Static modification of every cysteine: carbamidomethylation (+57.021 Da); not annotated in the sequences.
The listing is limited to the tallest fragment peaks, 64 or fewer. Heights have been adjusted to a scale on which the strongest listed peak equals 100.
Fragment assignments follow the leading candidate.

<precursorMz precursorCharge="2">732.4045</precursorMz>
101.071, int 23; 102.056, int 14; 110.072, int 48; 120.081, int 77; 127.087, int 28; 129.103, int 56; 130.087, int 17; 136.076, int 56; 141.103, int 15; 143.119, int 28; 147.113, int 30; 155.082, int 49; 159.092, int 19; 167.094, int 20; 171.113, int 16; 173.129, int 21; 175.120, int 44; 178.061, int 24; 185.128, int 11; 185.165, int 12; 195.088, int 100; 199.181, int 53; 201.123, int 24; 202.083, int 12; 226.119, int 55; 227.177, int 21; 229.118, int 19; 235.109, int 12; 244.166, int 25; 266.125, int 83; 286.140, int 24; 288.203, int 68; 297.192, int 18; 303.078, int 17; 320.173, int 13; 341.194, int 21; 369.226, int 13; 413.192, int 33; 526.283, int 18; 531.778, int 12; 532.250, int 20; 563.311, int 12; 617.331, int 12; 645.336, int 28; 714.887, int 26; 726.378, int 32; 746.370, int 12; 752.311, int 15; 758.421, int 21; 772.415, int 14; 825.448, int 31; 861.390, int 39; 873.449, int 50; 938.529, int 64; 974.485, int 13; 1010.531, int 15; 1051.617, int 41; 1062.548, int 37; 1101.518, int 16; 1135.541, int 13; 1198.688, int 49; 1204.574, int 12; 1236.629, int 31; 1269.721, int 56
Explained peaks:
* 175.12 = y1 +R
* 563.31 = y5
* 726.38 = y6 +Y
* 825.45 = y7 +V
* 938.53 = y8 +L
* 1051.62 = y9 +I
* 1198.69 = y10 +F
* 1269.72 = y11 +A
* 195.09 = b2 +GH
* 266.13 = b3 +A
* 413.19 = b4 +F
* 526.28 = b5 +I
* 167.09 = a2
* 173.13 = internal SI-CO
* 199.18 = internal IL-CO
* 201.12 = internal SI
* 227.18 = internal IL
* 110.07 = imm. H
* 120.08 = imm. F
* 136.08 = imm. Y
Candidates: {"GHAFILVYSITSR": "near certain"}
Elemental formula: C68H106N18O18 | Calculated monoisotopic mass: 1462.7932 Da | Bonds covered: 8 of 12 | Source protein: GTP-binding protein Di-Ras2 (DIRAS2, Q96HU8) | Species: Homo sapiens | Observed mass: 1462.794 Da | Order not shown by the fragments: G1-H2, S9-S12

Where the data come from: The sample comes from Homo sapiens. Experimental condition: material: brain tissue; clinical group: idiopathic Parkinson's disease. Proteins were digested with trypsin. MS instrument: Q Exactive HF | fragmentation: HCD.